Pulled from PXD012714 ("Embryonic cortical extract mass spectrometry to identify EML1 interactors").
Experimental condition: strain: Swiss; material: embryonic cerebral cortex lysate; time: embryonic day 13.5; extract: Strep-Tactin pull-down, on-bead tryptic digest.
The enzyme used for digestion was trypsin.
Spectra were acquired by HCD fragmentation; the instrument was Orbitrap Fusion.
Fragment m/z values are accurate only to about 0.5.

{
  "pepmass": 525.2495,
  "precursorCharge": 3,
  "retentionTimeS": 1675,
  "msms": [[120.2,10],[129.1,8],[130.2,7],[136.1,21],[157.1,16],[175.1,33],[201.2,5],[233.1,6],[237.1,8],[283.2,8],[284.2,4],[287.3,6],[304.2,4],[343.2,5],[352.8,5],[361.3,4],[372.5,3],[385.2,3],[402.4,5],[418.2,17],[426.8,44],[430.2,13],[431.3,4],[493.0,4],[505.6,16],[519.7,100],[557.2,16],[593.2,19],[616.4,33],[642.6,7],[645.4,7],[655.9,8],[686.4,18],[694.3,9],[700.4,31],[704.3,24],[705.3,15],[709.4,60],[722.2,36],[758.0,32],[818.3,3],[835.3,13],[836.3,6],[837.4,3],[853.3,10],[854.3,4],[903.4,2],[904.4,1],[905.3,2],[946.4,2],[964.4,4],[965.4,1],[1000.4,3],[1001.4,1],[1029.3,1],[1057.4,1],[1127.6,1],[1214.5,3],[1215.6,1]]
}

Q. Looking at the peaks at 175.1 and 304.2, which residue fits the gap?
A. A gap of 129.1 fits glutamate (E), residue mass 129.0.

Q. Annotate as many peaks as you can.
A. 709.4: y10^2+ | 426.8: y6^2+ | 722.2: b5 | 616.4: y9^2+ | 175.1: y1 | 700.4: b10^2+ | 704.3: b5-H2O | 136.1: Y immonium | 593.2: b4 | 157.1: y1-H2O | 557.2: y4-NH3 | 430.2: b3 | 853.3: b6 | 120.2: F immonium | 694.3: a5 | 129.1: a1 | 343.2: b2 | 964.4: y7-NH3 | 361.3: y5^2+ | 431.3: b3 isotope | 304.2: y2 | 854.3: b6 isotope | 1214.5: y9-NH3 | 1000.4: b7 | 1001.4: b7 isotope | 965.4: y7-NH3 isotope | 1215.6: y9-NH3 isotope

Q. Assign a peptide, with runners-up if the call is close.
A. RWSYEMFRNER
Confidence in the match: almost certain, 99%